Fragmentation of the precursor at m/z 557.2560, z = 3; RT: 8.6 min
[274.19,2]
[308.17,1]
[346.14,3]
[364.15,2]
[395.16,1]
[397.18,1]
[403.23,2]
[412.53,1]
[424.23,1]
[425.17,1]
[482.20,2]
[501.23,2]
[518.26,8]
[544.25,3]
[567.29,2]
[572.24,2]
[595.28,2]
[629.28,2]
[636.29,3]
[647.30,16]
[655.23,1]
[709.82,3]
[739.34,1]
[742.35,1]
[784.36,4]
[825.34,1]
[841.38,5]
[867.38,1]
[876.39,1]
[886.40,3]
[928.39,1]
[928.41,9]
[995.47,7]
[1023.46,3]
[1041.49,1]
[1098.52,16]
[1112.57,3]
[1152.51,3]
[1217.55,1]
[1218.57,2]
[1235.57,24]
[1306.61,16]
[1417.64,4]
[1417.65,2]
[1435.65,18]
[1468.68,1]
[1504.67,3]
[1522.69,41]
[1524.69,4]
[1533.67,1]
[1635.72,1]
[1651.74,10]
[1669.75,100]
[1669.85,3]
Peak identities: 274.19 [y2 +VR], 403.23 [y3 +E], 518.26 [y4 +D], 647.30 [y5 +E], 784.36 [y6 +H], 841.38 [y7 +G], 928.41 [y8 +S], 1041.49 [y9 +I], 1098.52 [y10 +G], 1235.57 [y11 +H], 1306.61 [y12 +A], 1435.65 [y13 +E], 1522.69 [y14 +S], 364.15 [b3 +FSE], 572.24 [b5 +AH], 742.35 [b7 +GI], 886.40 [b9 +SG], 1023.46 [b10 +H], 1152.51 [b11 +E], 501.23 [y4-NH3], 1217.55 [y11-H2O], 1417.64 [y13-H2O], 709.82 [y13-NH3^2], 1504.67 [y14-H2O], 346.14 [b3-H2O], 544.25 [a5], 995.47 [a10], 1669.75 [parent], 308.17 [int HGI], 395.16 [int EAHG], 425.17 [int SEAH], 1218.57 [y11-H2O 13C]
ID: FSEAHGISGHEDEVR, probability 99%
Formula: C70H104N22O26; Matched intensity: 87%; Protein: Glutamyl aminopeptidase (Amuc_1103, B2UR44); Position in protein: 11-25; Taxon: Akkermansia muciniphila; Neutral mass: 1668.746 Da; Residues the ladder does not order: V14-R15

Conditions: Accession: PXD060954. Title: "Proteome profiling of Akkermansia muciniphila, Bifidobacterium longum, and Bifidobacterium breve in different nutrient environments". This sample is of Akkermansia muciniphila ATCC BAA-835 origin. The study asks how glycans shape growth and protein expression of Akkermansia muciniphila, Bifidobacterium breve and Bifidobacterium longum in monoculture and pairwise co-culture. Cultures were grown anaerobically for 24 h in BHI base medium alone or with glucose + N-acetylglucosamine, mucin or arabinoxylan, with three biological replicates each, and analysed by label-free proteomics. Experimental condition: strain: ATCC BAA-835; treatment: monoculture; medium: BHI base medium; material: cell pellet; time: 24 h. The digestion used trypsin. Data were collected on timsTOF Pro.